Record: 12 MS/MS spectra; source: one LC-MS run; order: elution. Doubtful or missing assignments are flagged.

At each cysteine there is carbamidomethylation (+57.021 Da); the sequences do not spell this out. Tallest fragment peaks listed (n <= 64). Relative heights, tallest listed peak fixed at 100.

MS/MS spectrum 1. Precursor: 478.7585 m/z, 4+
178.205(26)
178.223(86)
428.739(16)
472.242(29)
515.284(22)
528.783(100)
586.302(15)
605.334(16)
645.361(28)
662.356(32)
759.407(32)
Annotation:
- 428.739: y7++
- 472.242: b8++
- 528.783: b9++
- 605.334: y4
- 662.356: y5
- 759.407: y6
Match: KKGEPHHELPPGSTK(+114.04)R [90%]
PTMs: a diglycine remnant of ubiquitin on K15
Cleavages seen: 5 of 15

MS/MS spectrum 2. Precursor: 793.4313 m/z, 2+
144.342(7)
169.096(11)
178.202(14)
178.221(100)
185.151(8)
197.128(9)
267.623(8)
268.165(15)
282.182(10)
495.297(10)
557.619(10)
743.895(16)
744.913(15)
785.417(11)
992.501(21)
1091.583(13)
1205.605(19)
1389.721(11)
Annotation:
- 197.128: b2
- 268.165: b3
- 282.182: internal-PAI
- 495.297: b5
- 743.895: y13++
- 992.501: y8
- 1091.583: y9
- 1205.605: y10
- 1389.721: y12
Match: VPAINVNDSVTK(+114.04)SK [85%]
PTMs: a diglycine remnant of ubiquitin on K12
Cleavages seen: 6 of 13

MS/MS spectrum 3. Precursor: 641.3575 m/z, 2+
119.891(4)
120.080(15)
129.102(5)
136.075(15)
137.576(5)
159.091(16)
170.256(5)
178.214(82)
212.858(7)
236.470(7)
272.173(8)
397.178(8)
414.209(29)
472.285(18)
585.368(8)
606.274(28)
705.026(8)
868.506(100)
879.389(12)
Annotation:
- 159.091: immonium W
- 272.173: y2
- 397.178: b3-NH3
- 414.209: b3
- 472.285: y4
- 585.368: y5
- 868.506: y7
Match: GNK(+114.04)PWISLPR [90%]
PTMs: a diglycine remnant of ubiquitin on K3
Cleavages seen: 4 of 9

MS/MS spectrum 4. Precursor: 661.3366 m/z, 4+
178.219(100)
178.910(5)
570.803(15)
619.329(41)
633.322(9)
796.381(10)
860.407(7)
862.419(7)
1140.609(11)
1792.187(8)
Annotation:
- 570.803: y10++
- 619.329: y11++
- 860.407: b7
- 1140.609: y10
Match: TEMK(+114.04)QGAPTSFLPPEASQLKPDR [60%]

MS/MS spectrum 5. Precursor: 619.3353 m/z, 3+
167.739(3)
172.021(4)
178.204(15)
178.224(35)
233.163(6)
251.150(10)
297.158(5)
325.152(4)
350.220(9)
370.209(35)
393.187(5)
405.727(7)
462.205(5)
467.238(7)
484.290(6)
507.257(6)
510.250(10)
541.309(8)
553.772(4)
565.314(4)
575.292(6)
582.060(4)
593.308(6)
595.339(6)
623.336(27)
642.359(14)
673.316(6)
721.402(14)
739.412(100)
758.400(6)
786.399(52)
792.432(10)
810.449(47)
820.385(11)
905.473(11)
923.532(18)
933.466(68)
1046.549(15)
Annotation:
- 251.150: b2
- 350.220: b3
- 370.209: y7++
- 393.187: internal-PTGH
- 405.727: y8++
- 467.238: b7++
- 484.290: y4
- 510.250: b4
- 541.309: y5
- 593.308: internal-PTGHSL
- 595.339: a5
- 623.336: b5
- 642.359: y6
- 721.402: y7-H2O
- 739.412: y7
- 758.400: a6
- 786.399: b6
- 792.432: y8-H2O
- 810.449: y8
- 905.473: a7
- 923.532: y9
- 933.466: b7
- 1046.549: b8
Match: IHVCLYFIAPTGHSLK [99%]
PTMs: only the fixed ones
Cleavages seen: 11 of 15

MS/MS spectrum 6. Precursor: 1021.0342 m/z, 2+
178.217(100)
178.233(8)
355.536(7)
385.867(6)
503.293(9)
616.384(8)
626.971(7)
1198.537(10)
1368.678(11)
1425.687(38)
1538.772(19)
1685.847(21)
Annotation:
- 503.293: b3
- 616.384: b4
- 1198.537: y10
- 1368.678: y12
- 1425.687: y13
- 1538.772: y14
- 1685.847: y15
Match: K(+114.04)LFIGGLSFETTEESLR [90%]
PTMs: a diglycine remnant of ubiquitin on K1
Cleavages seen: 5 of 16

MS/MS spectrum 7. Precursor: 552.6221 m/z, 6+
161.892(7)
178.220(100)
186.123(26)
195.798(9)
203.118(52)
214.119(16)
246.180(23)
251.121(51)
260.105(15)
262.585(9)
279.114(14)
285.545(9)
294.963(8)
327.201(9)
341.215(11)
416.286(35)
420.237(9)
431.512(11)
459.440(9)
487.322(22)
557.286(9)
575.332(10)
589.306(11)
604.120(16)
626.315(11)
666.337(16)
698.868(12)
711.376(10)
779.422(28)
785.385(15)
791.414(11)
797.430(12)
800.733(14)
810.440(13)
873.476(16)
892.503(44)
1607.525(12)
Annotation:
- 246.180: y2
- 251.121: a2
- 279.114: b2
- 341.215: internal-AGLV
- 416.286: y4
- 487.322: y5
- 575.332: y10++
- 810.440: y13++
Match: FMQASEDLLKEHYVDLK(+114.04)DRPFFAGLVK [50%]; or FMQASEDLLK(+114.04)EHYVDLKDRPFFAGLVK [5%]

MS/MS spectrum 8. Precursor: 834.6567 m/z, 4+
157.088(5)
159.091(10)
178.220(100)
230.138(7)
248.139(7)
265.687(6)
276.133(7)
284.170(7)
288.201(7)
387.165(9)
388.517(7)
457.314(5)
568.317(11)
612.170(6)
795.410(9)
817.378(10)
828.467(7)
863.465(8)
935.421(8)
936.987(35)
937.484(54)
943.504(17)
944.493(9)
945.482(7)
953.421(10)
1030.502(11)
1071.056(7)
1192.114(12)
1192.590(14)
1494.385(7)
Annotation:
- 159.091: immonium W
- 248.139: a2
- 276.133: b2
- 284.170: y2
- 387.165: b3-NH3
- 568.317: y5
- 828.467: y7
- 935.421: b7-H2O
- 936.987: y16++
- 937.484: y16++ 13C
- 943.504: y8
- 953.421: b7
- 1192.114: y21++
Match: QFQFTDWPEQGVPK(+114.04)SGEGFIDFIGQVHK [90%]
PTMs: a diglycine remnant of ubiquitin on K14
Cleavages seen: 7 of 27

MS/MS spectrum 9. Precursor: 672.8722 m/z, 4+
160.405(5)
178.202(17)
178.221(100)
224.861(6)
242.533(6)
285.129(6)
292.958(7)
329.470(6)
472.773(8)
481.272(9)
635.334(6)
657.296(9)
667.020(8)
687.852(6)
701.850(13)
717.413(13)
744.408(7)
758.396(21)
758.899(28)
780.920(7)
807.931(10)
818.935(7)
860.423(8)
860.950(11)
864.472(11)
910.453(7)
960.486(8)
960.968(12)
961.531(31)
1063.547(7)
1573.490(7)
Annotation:
- 481.272: y9++
- 701.850: b12++
- 717.413: y7
- 758.396: b13++
- 758.899: b13++ 13C
- 807.931: b14++
- 864.472: y8
- 961.531: y9
Match: IKEWVDKYDPGALVIPFSGALELK [90%]
PTMs: none
Cleavages seen: 6 of 23

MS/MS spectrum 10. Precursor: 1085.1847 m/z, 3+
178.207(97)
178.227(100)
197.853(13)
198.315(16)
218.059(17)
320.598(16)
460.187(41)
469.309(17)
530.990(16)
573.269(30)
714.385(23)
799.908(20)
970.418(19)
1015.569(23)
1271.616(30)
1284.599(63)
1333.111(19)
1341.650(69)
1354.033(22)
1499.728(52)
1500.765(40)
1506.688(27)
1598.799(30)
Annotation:
- 460.187: b4
- 573.269: b5
- 714.385: y5
- 799.908: y13++
- 1271.616: y10
- 1284.599: y21++
- 1499.728: y12
- 1598.799: y13
Match: IEGCIIGFDEYMNLVLDDAEEIHSK(+114.04)TK [90%]
PTMs: a diglycine remnant of ubiquitin on K25
Cleavages seen: 7 of 26

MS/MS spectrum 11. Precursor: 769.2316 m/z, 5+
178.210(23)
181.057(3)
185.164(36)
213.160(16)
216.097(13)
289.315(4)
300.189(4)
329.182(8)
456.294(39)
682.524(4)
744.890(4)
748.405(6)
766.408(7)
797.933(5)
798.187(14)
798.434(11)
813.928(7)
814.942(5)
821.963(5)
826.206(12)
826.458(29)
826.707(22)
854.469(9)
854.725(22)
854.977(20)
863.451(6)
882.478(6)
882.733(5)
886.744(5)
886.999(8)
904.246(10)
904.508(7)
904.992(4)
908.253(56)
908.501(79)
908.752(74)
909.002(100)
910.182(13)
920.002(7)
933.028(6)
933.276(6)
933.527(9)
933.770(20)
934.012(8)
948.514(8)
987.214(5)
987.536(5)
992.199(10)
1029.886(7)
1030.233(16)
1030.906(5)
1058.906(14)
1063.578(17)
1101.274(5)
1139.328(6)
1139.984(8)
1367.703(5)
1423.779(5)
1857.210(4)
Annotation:
- 185.164: a2
- 213.160: b2
- 300.189: b3
- 329.182: internal-SQL
- 456.294: y4
- 748.405: y14++
- 813.928: y15++
- 863.451: y16++
- 910.182: y25+++
- 920.002: y17++
- 948.514: y26+++
- 992.199: y27+++
- 1029.886: y28+++
- 1063.578: y29+++
- 1101.274: y30+++
Match: IVSQLLTLMDGLKQRAHVIVMAATNRPNSIDPALR [90%]
PTMs: none
Cleavages seen: 13 of 34

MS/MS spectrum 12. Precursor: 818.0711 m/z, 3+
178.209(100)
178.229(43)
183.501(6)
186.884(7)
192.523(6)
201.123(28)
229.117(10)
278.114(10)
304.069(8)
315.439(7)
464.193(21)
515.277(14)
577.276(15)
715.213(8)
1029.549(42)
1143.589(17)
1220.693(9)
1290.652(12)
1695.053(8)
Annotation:
- 201.123: a2
- 229.117: b2
- 278.114: internal-YN
- 464.193: y3
- 515.277: y7++
- 577.276: y4
- 1029.549: y7
- 1143.589: y8
- 1290.652: y9
Match: DLYNWLEVEFNPLK(+114.04)LCER [90%]
PTMs: a diglycine remnant of ubiquitin on K14
Cleavages seen: 6 of 17

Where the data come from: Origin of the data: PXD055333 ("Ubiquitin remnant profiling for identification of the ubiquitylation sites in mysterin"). Species: Homo sapiens. Sample conditions: strain: HEK293T; material: cells; genotype: mysterin RING finger and RZ finger mutant (H4014N/H4509A) overexpression; extract: K-ε-GG ubiquitin remnant peptide enrichment. Protease: trypsin. Mass spectrometer Orbitrap Fusion Lumos, fragmentation HCD.